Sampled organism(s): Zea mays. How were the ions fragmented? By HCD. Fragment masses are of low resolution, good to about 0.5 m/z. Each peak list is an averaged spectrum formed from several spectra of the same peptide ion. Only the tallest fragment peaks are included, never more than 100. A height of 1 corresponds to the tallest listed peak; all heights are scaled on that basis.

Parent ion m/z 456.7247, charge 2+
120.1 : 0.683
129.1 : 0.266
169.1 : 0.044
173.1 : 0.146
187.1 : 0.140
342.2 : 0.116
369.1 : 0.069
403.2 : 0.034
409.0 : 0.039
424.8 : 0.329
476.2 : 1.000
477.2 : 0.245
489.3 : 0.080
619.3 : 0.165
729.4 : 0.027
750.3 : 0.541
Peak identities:
409.0 a(4)
476.2 y(4)
477.2 y(4) M+1
619.3 b(6)-H2O
Proposed sequence: YSADVTTR (confidence 60%)